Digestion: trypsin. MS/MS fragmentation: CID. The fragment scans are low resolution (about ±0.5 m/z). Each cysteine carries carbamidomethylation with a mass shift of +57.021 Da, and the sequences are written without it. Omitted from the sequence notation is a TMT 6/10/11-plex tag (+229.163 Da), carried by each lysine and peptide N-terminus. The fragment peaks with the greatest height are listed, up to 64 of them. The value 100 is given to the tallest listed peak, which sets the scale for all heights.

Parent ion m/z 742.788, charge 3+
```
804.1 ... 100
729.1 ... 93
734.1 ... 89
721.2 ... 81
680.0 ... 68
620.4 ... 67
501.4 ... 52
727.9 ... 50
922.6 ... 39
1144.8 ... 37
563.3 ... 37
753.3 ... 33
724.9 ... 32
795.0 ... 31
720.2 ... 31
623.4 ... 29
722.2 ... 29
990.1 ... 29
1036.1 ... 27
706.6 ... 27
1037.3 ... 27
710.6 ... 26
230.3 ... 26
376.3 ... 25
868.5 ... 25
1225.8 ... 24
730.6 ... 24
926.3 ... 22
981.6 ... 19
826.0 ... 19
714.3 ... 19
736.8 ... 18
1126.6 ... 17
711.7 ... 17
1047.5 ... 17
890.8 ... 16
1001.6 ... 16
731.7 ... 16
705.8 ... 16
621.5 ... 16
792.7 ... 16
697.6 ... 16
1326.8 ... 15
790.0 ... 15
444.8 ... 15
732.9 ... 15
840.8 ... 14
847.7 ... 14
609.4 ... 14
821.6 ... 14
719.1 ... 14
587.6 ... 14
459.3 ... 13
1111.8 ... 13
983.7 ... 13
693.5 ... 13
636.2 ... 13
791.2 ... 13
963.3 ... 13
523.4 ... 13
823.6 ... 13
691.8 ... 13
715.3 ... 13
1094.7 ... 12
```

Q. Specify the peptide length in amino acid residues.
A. Residue count: 13.

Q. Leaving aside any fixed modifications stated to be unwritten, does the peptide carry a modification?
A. None to report.

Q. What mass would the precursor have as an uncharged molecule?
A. It is 2225.342 Da, since (m/z − 1.00728) × 3 gives that value.

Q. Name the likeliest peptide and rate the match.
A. KEATLPFLFTPFK
Reliability: 0.99

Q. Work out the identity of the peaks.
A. 376.3 [y1], 523.4 [y2], 620.4 [y3], 868.5 [y5], 981.6 [y6], 1225.8 [y8], 720.2 [y10²⁺], 444.8 [b4²⁺], 1001.6 [b5], 501.4 [b5²⁺], 623.4 [b7²⁺], 680.0 [b8²⁺], 753.3 [b9²⁺], 804.1 [b10²⁺], 926.3 [b12²⁺], 983.7 [b5-H2O], 795.0 [b10-H2O²⁺], 621.5 [y3+i]

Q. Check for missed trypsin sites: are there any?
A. n = 1; after K1.